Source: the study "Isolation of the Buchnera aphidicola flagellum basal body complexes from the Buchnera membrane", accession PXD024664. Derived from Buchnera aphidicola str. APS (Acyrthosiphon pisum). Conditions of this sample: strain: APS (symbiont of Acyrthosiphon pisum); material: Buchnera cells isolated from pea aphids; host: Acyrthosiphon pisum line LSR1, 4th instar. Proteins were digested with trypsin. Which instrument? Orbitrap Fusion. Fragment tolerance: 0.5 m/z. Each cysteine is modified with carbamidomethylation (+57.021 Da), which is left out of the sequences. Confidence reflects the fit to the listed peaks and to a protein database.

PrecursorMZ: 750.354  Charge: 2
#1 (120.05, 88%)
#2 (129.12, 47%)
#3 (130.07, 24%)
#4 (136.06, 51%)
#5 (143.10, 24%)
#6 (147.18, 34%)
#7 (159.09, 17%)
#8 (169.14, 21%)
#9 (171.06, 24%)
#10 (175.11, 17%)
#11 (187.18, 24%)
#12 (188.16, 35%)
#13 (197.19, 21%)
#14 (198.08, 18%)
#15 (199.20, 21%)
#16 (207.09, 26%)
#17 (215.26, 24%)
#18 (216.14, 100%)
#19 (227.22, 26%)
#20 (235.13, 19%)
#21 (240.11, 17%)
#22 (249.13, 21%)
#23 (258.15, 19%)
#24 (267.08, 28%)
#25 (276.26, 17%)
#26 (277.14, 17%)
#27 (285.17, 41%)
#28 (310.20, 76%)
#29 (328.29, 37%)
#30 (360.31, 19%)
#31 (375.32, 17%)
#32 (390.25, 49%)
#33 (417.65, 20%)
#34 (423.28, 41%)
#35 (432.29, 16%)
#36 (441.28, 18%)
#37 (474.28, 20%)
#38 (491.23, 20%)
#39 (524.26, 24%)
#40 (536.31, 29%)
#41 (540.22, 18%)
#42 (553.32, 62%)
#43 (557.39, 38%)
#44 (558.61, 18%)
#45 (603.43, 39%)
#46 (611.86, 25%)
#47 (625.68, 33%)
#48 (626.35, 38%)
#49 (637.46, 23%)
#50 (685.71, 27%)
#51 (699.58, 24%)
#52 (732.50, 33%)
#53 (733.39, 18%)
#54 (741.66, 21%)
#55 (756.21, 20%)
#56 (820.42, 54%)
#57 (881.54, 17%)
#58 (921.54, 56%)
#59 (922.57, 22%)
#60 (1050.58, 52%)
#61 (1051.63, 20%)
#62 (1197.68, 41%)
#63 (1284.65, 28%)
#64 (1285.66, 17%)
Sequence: NTSFETAPVYNEK
Posterior probability: 99%
Mods: none
Monoisotopic mass: 1498.6940 Da
Intensity explained: 48%
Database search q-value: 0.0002
Measured neutral mass: 1498.693 Da
Order not fixed by the main ion series: N1-T2, P8-V9
Ion assignments:
mz,ion
120.05,immonium F
129.12,y1-H2O
136.06,immonium Y
147.18,y1
188.16,a2
199.20,b2-NH3
216.14,b2
258.15,y2-H2O
276.26,y2
285.17,b3-H2O
375.32,y6++
390.25,y3
432.29,b4-H2O
536.31,y4-NH3
553.32,y4
741.66,prec-H2O++
820.42,y7
921.54,y8
922.57,y8 M+1
1050.58,y9
1051.63,y9 M+1
1197.68,y10
1284.65,y11
1285.66,y11 M+1